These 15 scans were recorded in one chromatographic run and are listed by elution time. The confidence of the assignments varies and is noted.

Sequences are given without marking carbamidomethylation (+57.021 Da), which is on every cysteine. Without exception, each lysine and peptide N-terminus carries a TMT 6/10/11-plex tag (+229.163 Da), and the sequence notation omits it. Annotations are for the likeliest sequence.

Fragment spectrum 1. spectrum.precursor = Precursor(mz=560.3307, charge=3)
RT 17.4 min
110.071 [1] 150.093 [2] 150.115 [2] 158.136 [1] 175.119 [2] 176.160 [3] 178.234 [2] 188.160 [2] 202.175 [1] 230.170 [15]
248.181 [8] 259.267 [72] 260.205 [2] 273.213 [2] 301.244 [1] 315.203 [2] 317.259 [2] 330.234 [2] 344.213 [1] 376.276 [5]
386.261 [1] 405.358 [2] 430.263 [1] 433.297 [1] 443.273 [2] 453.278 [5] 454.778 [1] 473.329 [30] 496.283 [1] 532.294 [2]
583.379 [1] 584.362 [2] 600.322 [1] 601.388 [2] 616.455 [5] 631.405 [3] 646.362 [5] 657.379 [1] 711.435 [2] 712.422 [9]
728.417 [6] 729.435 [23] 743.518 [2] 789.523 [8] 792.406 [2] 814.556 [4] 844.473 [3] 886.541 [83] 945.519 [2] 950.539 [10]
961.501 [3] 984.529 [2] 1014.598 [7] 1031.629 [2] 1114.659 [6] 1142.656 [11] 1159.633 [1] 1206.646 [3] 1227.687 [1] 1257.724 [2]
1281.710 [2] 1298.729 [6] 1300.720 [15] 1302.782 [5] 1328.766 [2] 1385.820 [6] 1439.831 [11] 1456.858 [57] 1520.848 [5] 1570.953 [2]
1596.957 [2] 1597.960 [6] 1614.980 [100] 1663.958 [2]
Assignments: [(230.170, "intact tag"), (376.276, "y1"), (433.297, "y2"), (712.422, "y5-NH3"), (886.541, "b4-CH4SO"), (945.519, "y7"), (950.539, "b4"), (1302.782, "y8")]
Best hit: M(ox)KDTPAQGK
ID confidence: likely, 80%
Other possibilities: none found

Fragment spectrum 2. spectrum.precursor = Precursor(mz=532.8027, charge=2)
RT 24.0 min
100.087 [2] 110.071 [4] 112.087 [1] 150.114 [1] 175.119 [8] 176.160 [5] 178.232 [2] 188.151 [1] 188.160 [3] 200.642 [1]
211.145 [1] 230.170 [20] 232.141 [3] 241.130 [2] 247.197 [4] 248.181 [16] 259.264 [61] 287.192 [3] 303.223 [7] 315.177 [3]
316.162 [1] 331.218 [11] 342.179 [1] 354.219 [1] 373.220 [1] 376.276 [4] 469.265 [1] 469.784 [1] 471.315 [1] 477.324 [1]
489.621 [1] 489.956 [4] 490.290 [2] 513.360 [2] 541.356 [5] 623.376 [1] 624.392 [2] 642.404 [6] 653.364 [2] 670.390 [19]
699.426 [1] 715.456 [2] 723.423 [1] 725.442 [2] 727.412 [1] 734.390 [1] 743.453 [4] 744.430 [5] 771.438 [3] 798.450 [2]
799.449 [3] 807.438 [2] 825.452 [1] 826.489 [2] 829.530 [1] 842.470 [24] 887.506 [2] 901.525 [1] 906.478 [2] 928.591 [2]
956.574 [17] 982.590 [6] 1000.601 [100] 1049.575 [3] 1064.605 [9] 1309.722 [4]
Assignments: [(112.087, "imm. R-NH3"), (175.119, "y1"), (230.170, "intact tag"), (303.223, "a1"), (331.218, "b1"), (513.360, "a3"), (541.356, "b3"), (624.392, "b4-H2O"), (642.404, "b4"), (670.390, "y6-CH4SO"), (715.456, "a5"), (725.442, "b5-H2O"), (734.390, "y6"), (743.453, "b5"), (826.489, "b6-CH4SO"), (1064.605, "precursor")]
Best hit: TPLTTM(ox)R
ID confidence: likely, 70%
Other possibilities: none found

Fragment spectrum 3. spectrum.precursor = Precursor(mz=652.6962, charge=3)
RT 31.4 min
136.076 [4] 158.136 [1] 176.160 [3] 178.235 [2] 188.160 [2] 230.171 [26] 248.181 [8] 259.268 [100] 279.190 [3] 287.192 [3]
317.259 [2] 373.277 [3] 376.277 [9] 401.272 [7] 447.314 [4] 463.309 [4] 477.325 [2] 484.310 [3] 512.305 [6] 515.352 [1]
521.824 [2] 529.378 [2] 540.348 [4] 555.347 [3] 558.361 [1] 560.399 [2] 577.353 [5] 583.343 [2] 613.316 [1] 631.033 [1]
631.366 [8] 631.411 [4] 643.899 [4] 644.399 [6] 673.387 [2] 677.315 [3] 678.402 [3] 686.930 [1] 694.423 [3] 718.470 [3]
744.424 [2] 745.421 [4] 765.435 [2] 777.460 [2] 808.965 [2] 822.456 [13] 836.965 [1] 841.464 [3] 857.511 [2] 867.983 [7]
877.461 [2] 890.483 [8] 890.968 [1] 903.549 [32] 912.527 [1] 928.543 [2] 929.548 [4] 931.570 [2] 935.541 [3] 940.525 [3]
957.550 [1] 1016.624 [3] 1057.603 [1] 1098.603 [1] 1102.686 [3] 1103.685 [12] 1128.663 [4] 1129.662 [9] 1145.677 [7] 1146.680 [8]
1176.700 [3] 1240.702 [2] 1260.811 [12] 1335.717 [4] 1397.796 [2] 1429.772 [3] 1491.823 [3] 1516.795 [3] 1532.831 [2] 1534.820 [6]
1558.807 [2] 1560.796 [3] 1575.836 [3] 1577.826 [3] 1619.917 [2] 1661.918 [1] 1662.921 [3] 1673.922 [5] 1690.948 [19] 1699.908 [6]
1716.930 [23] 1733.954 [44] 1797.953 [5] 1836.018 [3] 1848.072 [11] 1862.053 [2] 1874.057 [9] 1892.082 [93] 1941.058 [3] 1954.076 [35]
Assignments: none made
Best hit: unidentified

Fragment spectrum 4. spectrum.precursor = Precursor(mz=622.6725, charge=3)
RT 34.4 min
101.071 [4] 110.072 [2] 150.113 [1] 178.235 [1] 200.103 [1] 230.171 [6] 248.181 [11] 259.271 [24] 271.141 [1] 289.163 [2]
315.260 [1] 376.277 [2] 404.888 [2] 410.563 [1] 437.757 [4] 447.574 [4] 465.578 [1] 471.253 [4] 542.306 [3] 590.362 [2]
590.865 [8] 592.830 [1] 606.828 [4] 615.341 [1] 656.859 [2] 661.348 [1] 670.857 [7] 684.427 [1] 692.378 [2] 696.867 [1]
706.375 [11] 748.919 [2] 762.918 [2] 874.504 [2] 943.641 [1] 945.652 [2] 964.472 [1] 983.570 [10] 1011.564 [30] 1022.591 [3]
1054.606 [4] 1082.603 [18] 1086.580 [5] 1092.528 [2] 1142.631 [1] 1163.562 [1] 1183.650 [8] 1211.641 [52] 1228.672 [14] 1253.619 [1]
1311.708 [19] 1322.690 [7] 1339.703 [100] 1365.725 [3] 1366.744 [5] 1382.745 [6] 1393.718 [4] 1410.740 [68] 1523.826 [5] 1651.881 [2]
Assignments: none made
Best hit: no confident match

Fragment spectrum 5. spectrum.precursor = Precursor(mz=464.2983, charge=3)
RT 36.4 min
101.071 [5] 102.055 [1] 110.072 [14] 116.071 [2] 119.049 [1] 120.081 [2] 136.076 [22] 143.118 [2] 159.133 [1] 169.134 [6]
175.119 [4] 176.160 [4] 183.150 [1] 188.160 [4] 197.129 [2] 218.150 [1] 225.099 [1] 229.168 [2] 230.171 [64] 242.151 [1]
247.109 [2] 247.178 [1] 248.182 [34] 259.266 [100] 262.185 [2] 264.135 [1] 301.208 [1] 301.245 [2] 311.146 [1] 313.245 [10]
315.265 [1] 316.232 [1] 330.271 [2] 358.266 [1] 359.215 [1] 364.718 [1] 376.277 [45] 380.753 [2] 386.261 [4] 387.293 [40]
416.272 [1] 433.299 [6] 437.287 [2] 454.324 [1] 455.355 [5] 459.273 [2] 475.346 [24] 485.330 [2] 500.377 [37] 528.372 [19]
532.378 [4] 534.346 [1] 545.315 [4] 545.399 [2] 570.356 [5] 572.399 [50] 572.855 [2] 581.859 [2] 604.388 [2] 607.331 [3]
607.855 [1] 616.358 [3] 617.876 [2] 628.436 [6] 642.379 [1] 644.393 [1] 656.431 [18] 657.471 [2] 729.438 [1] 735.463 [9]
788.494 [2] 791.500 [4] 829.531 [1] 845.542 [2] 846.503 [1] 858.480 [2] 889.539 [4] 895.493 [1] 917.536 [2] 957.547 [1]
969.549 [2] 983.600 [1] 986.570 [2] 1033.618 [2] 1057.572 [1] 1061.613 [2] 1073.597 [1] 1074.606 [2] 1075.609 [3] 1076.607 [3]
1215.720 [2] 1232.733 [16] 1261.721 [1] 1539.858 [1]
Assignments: none made
Best hit: no peptide assigned

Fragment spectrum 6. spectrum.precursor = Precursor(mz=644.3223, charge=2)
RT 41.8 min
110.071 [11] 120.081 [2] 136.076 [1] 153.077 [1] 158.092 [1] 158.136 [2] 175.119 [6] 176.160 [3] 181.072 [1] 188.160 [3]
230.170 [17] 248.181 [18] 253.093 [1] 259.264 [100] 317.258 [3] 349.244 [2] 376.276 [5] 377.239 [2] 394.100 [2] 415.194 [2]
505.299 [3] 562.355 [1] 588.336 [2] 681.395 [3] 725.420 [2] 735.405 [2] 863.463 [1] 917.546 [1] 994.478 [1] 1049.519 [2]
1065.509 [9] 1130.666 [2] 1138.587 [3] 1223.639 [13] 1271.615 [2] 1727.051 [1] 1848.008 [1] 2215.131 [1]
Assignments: [(120.081, "imm. F"), (158.092, "y1-NH3"), (175.119, "y1"), (230.170, "intact tag"), (349.244, "a1"), (377.239, "b1"), (505.299, "b2"), (588.336, "b3-CH4SO"), (735.405, "b4-CH4SO"), (863.463, "b5-CH4SO"), (1049.519, "b7-CH4SO")]
Best hit: FQM(ox)FQADR
ID confidence: possible, 50%
Other possibilities: none found

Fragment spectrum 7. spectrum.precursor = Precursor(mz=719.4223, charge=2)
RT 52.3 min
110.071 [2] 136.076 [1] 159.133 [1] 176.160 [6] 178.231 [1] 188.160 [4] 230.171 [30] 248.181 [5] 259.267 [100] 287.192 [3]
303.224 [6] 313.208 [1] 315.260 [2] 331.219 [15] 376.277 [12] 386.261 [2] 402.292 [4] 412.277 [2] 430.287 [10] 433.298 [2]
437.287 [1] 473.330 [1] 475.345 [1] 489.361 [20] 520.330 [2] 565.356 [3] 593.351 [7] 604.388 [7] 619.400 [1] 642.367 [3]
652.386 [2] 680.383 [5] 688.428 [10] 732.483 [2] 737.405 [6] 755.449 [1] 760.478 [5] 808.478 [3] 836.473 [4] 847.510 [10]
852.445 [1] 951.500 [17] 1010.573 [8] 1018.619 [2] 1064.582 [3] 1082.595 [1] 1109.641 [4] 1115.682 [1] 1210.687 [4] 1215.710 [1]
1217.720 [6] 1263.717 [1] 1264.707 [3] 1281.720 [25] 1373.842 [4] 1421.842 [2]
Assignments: [(230.171, "intact tag"), (303.224, "a1"), (331.219, "b1"), (376.277, "y1"), (433.298, "y2"), (520.330, "y3"), (619.400, "y4"), (642.367, "b4-CH4SO"), (732.483, "y5"), (755.449, "b5-CH4SO"), (847.510, "y6")]
Best hit: TM(ox)LDIVSGK
ID confidence: probable, 90%
Other possibilities: none found
Order not fixed by the main ion series: M2-L3

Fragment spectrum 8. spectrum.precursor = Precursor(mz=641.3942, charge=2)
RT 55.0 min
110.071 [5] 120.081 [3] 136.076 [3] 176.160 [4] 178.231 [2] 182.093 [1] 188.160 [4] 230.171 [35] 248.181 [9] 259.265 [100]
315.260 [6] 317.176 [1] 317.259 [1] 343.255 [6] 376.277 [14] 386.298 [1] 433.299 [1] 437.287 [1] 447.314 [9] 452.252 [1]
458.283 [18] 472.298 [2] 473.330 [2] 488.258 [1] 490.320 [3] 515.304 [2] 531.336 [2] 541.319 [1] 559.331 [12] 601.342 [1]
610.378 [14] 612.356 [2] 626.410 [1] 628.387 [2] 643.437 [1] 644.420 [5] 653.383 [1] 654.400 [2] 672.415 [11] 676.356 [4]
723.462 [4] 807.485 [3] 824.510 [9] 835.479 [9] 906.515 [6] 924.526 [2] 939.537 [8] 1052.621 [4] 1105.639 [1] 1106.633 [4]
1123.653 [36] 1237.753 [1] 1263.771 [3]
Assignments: none made
Best hit: unassigned

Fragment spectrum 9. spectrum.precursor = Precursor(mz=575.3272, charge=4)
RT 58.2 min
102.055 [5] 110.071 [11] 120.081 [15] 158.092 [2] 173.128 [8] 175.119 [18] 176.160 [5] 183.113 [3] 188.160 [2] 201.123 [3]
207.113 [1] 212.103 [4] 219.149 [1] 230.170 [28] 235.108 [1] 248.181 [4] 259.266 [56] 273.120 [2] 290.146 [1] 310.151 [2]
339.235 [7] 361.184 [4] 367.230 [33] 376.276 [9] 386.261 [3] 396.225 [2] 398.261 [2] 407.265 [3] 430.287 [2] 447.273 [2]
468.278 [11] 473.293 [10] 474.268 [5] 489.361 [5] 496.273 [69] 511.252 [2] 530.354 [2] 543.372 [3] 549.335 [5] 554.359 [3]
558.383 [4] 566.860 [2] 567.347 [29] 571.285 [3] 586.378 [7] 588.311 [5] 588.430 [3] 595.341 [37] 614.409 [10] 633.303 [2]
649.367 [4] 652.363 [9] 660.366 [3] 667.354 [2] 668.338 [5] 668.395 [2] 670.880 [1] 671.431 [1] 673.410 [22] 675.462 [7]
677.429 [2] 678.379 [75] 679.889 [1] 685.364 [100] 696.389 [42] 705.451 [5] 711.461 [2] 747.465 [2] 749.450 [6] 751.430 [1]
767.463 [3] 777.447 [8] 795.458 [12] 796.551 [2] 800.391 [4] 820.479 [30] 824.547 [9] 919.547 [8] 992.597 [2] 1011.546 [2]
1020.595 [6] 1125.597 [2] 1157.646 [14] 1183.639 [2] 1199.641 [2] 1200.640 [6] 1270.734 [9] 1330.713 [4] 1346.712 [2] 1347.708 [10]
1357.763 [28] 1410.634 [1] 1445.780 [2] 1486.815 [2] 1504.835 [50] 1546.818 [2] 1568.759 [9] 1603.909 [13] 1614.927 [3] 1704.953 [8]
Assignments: none made
Best hit: unassigned

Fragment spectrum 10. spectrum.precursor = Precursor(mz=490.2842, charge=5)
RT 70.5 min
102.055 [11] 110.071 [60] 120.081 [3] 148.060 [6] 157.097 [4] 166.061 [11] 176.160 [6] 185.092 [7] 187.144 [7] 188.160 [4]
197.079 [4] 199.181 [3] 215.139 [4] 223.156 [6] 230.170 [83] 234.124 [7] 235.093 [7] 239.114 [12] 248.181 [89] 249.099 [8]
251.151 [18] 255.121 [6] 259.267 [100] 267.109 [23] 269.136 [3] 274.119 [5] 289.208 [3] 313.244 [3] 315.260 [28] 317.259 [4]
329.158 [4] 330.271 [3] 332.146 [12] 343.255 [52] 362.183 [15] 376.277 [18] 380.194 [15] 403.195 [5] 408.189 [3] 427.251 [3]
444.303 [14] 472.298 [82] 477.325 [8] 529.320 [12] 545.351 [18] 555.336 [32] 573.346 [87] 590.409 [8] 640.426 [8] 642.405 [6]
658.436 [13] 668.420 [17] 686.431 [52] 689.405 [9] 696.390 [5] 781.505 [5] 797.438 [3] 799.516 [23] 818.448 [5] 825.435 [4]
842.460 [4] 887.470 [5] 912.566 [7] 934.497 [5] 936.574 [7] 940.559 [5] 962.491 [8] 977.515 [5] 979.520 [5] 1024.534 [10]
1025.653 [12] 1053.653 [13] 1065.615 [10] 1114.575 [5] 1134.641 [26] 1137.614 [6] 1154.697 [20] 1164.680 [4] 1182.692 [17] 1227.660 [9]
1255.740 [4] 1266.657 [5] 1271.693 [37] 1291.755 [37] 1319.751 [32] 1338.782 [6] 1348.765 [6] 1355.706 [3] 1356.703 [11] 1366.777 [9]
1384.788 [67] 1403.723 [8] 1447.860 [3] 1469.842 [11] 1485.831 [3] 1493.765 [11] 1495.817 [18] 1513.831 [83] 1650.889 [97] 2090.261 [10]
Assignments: none made
Best hit: no reliable match

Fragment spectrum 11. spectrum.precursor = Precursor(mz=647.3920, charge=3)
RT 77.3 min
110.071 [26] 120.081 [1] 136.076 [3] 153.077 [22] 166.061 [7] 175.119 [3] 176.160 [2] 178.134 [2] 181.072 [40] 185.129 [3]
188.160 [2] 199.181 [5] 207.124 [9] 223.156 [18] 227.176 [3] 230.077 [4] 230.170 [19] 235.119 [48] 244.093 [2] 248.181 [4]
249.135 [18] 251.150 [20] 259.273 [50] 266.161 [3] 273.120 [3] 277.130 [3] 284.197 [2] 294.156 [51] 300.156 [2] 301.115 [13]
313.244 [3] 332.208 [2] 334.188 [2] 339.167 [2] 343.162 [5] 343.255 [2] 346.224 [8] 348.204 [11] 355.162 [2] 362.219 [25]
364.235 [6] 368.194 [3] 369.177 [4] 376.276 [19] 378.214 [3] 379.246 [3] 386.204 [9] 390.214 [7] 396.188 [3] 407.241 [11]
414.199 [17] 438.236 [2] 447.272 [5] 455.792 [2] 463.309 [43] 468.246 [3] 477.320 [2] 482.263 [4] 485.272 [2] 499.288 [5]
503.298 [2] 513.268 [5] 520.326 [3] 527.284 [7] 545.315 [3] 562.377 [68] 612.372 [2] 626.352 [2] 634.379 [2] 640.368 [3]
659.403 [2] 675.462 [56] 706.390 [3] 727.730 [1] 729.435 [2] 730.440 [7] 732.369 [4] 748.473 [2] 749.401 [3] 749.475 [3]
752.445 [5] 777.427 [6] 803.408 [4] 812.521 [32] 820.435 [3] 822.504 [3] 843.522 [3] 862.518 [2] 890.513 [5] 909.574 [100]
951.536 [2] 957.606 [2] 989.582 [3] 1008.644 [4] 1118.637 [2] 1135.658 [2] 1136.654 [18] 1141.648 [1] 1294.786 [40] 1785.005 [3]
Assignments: [(120.081, "imm. F"), (223.156, "y2-H2O++"), (230.170, "intact tag"), (376.276, "y1"), (463.309, "y2"), (562.377, "y3"), (675.462, "y4")]
Best hit: MKDRFELVSK
ID confidence: probable, 85%
Other possibilities: none found
Order not fixed by the main ion series: M1-E6

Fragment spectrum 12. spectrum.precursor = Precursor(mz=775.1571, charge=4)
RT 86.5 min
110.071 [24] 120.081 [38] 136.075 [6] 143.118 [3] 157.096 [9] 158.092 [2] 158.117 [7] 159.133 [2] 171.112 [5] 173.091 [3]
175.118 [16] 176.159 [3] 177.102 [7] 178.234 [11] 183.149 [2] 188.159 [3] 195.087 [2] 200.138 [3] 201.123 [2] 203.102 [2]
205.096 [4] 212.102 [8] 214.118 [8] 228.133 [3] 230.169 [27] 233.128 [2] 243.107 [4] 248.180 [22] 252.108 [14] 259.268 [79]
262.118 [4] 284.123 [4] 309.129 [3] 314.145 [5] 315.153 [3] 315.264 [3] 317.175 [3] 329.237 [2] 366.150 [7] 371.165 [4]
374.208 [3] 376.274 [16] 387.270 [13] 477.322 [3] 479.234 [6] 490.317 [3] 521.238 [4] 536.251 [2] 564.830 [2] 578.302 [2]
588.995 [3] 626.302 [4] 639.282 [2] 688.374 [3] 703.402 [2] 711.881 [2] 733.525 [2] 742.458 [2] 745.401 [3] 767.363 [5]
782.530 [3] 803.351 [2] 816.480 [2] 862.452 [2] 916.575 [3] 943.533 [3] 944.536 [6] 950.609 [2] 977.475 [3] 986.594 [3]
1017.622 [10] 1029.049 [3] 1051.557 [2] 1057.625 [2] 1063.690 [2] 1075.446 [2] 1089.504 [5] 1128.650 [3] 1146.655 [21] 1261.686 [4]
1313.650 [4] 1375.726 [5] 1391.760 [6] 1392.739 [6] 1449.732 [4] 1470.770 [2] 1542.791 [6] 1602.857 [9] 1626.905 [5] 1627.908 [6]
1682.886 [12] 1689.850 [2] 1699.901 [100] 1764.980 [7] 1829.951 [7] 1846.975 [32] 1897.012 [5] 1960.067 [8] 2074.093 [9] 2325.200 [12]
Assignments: none made
Best hit: not identified

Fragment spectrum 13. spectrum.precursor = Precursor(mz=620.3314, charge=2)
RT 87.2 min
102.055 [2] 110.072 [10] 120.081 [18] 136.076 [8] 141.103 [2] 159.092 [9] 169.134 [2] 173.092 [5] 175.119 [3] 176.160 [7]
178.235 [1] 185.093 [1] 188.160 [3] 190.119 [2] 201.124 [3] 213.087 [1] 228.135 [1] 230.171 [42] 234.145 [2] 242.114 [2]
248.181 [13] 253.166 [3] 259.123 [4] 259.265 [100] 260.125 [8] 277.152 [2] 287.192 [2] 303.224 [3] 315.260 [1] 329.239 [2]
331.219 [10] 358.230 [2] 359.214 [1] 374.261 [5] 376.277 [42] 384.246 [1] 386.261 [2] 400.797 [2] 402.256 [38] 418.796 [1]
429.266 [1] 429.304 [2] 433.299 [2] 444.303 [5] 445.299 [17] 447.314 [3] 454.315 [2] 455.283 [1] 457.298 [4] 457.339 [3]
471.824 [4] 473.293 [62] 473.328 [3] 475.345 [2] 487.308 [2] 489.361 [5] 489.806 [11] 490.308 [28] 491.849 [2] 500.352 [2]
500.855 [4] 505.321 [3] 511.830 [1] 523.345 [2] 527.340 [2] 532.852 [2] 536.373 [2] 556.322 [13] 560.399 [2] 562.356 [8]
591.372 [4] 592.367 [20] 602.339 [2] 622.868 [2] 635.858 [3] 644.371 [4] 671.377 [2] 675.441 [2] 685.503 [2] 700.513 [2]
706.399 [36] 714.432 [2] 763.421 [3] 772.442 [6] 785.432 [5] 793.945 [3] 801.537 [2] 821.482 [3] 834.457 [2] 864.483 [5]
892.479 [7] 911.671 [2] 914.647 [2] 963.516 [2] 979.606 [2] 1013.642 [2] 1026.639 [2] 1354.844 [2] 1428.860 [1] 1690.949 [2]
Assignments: none made
Best hit: none found

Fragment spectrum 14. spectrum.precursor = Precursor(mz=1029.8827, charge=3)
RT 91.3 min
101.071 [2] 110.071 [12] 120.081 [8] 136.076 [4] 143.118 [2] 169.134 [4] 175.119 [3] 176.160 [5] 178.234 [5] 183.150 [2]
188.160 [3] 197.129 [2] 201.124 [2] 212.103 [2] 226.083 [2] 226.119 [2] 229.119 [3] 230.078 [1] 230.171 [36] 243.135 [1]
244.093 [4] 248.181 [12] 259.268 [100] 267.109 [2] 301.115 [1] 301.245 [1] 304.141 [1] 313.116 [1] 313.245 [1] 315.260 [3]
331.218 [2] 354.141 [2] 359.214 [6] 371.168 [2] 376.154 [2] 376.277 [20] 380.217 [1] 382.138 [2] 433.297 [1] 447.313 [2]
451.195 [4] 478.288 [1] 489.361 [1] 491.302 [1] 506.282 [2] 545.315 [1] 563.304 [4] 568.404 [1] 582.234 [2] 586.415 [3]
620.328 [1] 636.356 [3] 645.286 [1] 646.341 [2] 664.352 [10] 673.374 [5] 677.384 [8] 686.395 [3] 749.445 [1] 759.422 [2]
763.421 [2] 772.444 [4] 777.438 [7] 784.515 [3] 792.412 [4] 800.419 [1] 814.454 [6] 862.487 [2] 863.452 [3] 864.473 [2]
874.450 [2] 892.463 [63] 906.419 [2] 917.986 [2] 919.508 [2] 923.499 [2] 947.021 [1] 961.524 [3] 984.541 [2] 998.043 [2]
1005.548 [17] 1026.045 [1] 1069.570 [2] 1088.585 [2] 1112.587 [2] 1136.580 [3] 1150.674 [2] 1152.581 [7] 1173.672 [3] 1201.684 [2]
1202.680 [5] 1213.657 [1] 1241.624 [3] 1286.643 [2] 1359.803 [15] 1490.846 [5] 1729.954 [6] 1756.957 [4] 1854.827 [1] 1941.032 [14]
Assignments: [(110.071, "imm. H"), (120.081, "imm. F"), (230.171, "intact tag"), (376.277, "y1"), (489.361, "y2"), (563.304, "b3"), (568.404, "y3-H2O"), (586.415, "y3"), (763.421, "b5"), (784.515, "y5"), (864.473, "b6"), (1112.587, "b8"), (1152.581, "b19++"), (1241.624, "b9")]
Best hit: GFESITFTEHAPLPPSFTDPTPLK
ID confidence: likely, 65%
Other possibilities: none found

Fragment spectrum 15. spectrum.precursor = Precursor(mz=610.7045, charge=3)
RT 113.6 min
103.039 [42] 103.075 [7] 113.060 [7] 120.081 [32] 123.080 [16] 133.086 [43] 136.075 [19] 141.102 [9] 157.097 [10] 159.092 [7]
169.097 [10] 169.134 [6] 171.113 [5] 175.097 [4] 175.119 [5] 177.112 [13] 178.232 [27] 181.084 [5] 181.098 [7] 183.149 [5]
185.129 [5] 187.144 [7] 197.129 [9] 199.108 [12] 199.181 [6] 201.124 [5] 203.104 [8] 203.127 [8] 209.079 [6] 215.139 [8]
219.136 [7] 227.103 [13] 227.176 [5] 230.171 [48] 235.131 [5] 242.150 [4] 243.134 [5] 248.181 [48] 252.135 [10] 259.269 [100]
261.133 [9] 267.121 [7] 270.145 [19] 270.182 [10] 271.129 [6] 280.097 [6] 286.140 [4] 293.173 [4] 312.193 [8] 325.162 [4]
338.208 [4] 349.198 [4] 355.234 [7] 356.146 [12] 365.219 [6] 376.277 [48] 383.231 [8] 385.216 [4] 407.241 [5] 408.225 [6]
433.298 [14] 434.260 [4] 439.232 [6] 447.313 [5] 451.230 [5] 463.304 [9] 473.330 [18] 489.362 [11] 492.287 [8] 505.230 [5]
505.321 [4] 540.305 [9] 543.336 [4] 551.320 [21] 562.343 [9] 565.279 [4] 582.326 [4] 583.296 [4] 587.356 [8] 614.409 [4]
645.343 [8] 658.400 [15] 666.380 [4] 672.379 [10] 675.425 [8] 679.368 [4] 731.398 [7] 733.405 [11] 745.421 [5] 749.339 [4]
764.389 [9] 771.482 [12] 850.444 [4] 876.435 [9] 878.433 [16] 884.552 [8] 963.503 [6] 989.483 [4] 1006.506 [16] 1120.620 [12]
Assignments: [(230.171, "intact tag"), (365.219, "y5-NH3++"), (376.277, "y1"), (433.298, "y2"), (562.343, "y3"), (658.400, "b4"), (675.425, "y4"), (771.482, "b5")]
Best hit: SVIELLAEAIEGK
ID confidence: probable, 85%
Other possibilities: none found
Order not fixed by the main ion series: S1-E4, L6-A9

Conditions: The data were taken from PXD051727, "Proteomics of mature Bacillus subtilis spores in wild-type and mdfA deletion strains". The sample comes from Bacillus subtilis PY79. The proteins underwent trypsin digestion. Instrument = Orbitrap Fusion.